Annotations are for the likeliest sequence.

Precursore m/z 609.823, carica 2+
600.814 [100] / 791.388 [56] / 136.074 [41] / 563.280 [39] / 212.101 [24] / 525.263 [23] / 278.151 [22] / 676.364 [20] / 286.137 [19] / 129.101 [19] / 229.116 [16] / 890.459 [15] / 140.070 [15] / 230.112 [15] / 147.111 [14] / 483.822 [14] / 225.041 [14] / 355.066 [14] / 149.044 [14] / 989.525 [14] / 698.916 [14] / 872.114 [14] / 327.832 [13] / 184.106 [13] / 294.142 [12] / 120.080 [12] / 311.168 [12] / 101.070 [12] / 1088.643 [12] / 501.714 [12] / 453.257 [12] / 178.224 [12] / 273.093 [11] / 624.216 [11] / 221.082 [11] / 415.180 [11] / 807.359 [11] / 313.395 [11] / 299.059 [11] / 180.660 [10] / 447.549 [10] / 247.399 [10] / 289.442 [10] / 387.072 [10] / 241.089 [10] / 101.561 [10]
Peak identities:
y1+ +K 147.111
y2+ +M 278.151
y5+ +GEV 563.280
y6+ +I 676.364
y7+ +D 791.388
y8+ +V 890.459
y9+ +V 989.525
b2+ +QT 230.112
y1-H2O+ 129.101
b2-H2O+ 212.101
b3-H2O+ 311.168
b5-H2O+ 525.263
a1+ 101.070
parent-H2O++ 600.814
int DI 229.116
int DIG 286.137
int DIGE 415.180
Best match: QTVVDIGEVMK, 0.99
Mods: none | Formula: C52H91N13O18S | Monoisotopic mass: 1217.6326 Da | Explained intensity: 54% | Cleavages seen: 7 of 10 | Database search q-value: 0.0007 | Protein's organism: Brugia malayi | Stretches of unproven order: Q1-T2, G7-V9

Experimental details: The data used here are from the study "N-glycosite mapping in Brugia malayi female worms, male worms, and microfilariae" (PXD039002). The origin of the sample is Brugia malayi. Sample conditions: material: whole worms; time: adult female; treatment: PNGase F deglycosylation in 18O water; extract: total tryptic peptides (no enrichment). The peptides result from digestion with trypsin. Data were collected with HCD fragmentation on Q Exactive.